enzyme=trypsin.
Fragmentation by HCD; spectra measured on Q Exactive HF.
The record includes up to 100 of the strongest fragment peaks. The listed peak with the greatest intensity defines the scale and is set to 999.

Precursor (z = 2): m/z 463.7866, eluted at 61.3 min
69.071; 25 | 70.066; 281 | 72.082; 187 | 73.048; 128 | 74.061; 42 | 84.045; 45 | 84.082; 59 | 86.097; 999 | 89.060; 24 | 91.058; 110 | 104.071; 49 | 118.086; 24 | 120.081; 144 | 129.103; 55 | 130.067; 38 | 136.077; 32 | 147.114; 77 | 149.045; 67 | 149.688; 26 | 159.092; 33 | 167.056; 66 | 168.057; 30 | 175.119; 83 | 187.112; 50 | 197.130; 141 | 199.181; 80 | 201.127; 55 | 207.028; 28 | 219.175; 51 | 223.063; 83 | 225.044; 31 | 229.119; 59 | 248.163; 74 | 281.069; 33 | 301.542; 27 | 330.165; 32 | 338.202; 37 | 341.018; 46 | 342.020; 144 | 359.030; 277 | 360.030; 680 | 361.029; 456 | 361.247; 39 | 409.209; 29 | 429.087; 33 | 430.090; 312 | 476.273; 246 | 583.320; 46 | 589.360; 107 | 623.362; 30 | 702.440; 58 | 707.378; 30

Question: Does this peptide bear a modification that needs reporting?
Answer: Yes, list cyclisation to pyroglutamate on the N-terminus.

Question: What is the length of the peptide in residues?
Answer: It contains 8 residues.

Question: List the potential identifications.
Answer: {"(pyro)-QILIDLTK": "99%"}

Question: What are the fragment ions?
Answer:
- imm. T, 74.061
- a1, 84.045
- imm. K-NH3, 84.082
- imm. L/I, 86.097
- y1-H2O, 129.103
- y1, 147.114
- a2, 197.130
- y2, 248.163
- DLT internal, 330.165
- y3, 361.247
- y4, 476.273
- y5, 589.360
- y6, 702.440

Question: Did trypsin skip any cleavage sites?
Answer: No site was missed.

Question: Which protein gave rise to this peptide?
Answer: Hexokinase HKDC1 (HKDC1, Q2TB90), residues 755 to 762.

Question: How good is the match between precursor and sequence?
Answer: The mass error is +11.0 ppm, as the calculated m/z is 463.7815.